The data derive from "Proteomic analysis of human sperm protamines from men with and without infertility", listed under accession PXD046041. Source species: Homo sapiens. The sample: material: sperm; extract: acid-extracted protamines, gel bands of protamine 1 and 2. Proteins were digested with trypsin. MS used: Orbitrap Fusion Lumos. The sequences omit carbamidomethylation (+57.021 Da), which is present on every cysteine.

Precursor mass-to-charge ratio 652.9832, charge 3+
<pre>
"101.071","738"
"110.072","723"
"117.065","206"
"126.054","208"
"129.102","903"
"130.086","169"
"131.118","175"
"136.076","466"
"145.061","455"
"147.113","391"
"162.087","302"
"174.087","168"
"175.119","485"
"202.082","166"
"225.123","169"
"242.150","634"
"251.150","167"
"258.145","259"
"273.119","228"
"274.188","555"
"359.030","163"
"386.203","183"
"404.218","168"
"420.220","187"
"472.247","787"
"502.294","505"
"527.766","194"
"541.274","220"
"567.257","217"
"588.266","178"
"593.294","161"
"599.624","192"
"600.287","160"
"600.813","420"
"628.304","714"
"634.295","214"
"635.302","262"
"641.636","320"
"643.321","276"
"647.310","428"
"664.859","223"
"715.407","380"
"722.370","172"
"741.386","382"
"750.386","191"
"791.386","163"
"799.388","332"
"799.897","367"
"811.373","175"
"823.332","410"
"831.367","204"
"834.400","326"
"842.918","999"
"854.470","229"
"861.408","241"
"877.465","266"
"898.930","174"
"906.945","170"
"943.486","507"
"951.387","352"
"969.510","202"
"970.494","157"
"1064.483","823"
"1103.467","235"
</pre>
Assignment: SGQSTNREQDLLSHEQK - 99%
Chemical formula: C78H129N27O32 | Monoisotopic mass: 1955.9297 Da | Cleavages seen: 10 of 16 | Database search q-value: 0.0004 | Organism: Homo sapiens | Precursor neutral mass: 1955.928 Da
Marked peaks: y14++ at 842.918, y1-H2O at 129.102, immonium Q at 101.071, immonium H at 110.072, y5 at 628.304, b2 at 145.061, parent-NH3+++ at 647.310, y1 at 147.113, y6 at 741.386, y13++ M+1 at 799.897, y13++ at 799.388, y14-NH3++ at 834.400, y2-NH3 at 258.145, b10 at 1103.467, y7 at 854.470, b3 at 273.119, y4 at 541.274, a2 at 117.065, y8 at 969.510, y3-H2O at 386.203, y15++ at 906.945, y1-NH3 at 130.086, y3 at 404.218